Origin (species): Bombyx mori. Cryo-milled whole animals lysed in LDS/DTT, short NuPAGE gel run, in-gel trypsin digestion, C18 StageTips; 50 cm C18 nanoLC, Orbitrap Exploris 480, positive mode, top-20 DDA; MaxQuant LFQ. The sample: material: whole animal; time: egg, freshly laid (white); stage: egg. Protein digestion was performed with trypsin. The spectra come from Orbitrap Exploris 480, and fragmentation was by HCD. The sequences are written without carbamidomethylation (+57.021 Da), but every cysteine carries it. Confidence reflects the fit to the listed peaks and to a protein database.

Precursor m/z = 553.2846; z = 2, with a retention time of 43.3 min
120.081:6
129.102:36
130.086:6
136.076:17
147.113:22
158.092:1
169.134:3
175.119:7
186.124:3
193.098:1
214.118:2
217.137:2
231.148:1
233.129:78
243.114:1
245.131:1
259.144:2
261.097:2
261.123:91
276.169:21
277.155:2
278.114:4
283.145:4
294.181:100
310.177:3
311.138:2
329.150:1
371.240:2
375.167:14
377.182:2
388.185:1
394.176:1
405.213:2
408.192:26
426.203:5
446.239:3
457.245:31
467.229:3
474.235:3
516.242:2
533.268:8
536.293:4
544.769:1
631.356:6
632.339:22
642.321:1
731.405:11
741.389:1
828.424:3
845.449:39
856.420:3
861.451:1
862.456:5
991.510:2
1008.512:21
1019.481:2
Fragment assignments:
ion	m/z
y1 +R	175.119
y2 +T	276.169
y3 +E	405.213
y4 +Q	533.268
y5 +V	632.339
y6 +V	731.405
y7 +N	845.449
y8 +Y	1008.512
b2 +PY	261.123
b3 +N	375.167
b4 +V	474.235
y1-NH3	158.092
y2-NH3	259.144
y3-NH3	388.185
y4-NH3	516.242
y7-NH3	828.424
b2-H2O	243.114
a2	233.129
a4	446.239
precursor-NH3^2+	544.769
NV-CO internal	186.124
NV internal	214.118
YN internal	278.114
YNV internal	377.182
imm(Y)	136.076
Proposed peptides:
* PYNVVQETR	99%
Chemical formula: C48H76N14O16
Calculated mass: 1104.5564 Da
Error: -1.6 ppm
Explained intensity: 56%
Bond coverage: 8 of 8